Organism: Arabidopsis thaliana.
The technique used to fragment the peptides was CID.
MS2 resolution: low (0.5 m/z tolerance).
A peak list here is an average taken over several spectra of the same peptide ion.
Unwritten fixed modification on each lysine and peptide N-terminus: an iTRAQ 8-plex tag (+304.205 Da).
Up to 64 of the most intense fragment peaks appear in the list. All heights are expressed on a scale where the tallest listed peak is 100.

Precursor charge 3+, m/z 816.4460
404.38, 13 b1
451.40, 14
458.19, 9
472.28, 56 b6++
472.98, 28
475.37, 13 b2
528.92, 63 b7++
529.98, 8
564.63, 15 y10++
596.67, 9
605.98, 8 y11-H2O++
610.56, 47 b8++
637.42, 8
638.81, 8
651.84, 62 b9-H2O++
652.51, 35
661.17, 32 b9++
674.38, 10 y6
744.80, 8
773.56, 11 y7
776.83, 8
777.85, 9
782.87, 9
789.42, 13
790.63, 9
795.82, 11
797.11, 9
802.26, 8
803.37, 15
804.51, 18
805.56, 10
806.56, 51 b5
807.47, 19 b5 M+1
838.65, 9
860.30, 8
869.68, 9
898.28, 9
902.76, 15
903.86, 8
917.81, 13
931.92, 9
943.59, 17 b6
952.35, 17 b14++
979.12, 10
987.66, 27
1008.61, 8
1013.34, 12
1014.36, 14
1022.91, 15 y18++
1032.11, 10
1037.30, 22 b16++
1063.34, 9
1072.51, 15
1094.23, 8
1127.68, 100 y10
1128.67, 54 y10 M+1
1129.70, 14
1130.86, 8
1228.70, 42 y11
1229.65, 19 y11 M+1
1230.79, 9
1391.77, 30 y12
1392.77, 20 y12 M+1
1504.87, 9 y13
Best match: VAPAYHLYTPQEVEAVISR (0.99)
Mods: only the fixed ones | Calculated monoisotopic mass: 2446.3163 Da | Residues the ladder does not order: P3-Y5, P10-E12, A15-V16, I17-R19